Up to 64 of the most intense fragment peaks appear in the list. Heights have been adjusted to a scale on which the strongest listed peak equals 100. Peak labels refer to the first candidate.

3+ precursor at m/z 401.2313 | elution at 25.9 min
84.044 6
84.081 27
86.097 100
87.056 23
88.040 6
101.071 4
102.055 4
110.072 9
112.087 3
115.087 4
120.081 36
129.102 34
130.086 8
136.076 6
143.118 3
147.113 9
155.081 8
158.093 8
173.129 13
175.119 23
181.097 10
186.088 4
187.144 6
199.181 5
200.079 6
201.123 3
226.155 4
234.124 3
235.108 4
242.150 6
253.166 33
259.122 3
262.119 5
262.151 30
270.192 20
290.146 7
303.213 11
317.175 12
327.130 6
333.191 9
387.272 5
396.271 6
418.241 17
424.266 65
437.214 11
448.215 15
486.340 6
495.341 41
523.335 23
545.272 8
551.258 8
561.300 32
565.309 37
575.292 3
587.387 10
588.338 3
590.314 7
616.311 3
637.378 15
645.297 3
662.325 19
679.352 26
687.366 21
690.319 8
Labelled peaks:
ion	m/z
y1	147.113
y2	303.213
y3	418.241
y4	565.309
y5	679.352
b2	270.192
b4	424.266
b5	523.335
b6	637.378
y1-H2O	129.102
y1-NH3	130.086
y5-NH3	662.325
b2-NH3	253.166
b3-H2O++	175.119
a4	396.271
a5	495.341
PG internal	155.081
NF-CO internal	234.124
NF internal	262.119
immonium K-NH3	84.081
immonium L/I	86.097
immonium N	87.056
immonium D	88.040
immonium R-NH3	112.087
immonium F	120.081
Ranked matches:
  IRPGVNFDRK, 0.99
Modified residues: none
Theoretical neutral mass: 1200.6727 Da
Mass error: -0.6 ppm
Neutral mass: 1200.672 Da

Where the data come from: Sample species: Schistosoma mansoni. The sample: material: esophageal fragment; time: adult, 45 days after mouse infection. Cleaved with trypsin.